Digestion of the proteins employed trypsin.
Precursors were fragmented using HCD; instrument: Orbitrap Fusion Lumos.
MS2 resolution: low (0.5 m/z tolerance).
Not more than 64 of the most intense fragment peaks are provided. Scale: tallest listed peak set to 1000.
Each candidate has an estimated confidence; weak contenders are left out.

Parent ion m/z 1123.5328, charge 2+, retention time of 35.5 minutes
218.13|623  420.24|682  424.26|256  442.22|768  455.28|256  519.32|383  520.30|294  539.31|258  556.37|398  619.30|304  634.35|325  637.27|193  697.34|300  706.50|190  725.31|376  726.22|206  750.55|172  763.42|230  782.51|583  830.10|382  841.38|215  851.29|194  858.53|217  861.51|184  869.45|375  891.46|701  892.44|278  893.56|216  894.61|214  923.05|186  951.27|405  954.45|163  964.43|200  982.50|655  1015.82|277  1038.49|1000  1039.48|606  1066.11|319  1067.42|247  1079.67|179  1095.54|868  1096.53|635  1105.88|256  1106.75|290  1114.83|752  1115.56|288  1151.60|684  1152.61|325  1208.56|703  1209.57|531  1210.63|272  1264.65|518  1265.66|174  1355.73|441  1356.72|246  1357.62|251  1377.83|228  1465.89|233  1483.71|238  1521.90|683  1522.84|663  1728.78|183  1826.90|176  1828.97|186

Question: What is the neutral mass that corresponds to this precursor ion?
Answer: Applying (m/z − 1.00728) × 2 yields 2245.051 Da.

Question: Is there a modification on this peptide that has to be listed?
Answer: No modification to report.

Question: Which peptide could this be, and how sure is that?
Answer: {"DTEGGAGHGSLIIFGAEDVSDAK": "99%"}

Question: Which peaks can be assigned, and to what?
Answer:
* 218.13 = y2
* 420.24 = y4
* 519.32 = y5
* 634.35 = y6
* 763.42 = y7
* 891.46 = y9
* 1038.49 = y10
* 1151.60 = y11
* 1264.65 = y12
* 1377.83 = y13
* 1521.90 = y15
* 830.10 = y16^2
* 858.53 = y17^2
* 951.27 = y20^2
* 1015.82 = y21^2
* 1066.11 = y22^2
* 725.31 = b8
* 782.51 = b9
* 869.45 = b10
* 982.50 = b11
* 1095.54 = b12
* 1208.56 = b13
* 1355.73 = b14
* 1483.71 = b16
* 1826.90 = b19
* 442.22 = b5-H2O
* 851.29 = b10-H2O
* 964.43 = b11-H2O
* 1465.89 = b16-H2O
* 697.34 = a8
* 841.38 = a10
* 954.45 = a11
* 1114.83 = precursor-H2O^2
* 726.22 = b8 iso1
* 892.44 = y9 iso1
* 1039.48 = y10 iso1
* 1096.53 = b12 iso1
* 1152.61 = y11 iso1
* 1209.57 = b13 iso1
* 1265.66 = y12 iso1
* 1356.72 = b14 iso1
* 1522.84 = y15 iso1

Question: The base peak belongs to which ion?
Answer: You are looking at y10 at m/z 1038.49, which corresponds to the last 10 residues (FGAEDVSDAK), charge 1+.

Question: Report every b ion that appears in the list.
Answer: b8, b9, b10, b11, b12, b13, b14, b16 and b19.

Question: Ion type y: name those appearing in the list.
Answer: y2, y4, y5, y6, y7, y9, y10, y11, y12, y13, y15, y16, y17, y20, y21 and y22.

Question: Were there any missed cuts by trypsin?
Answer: No missed sites.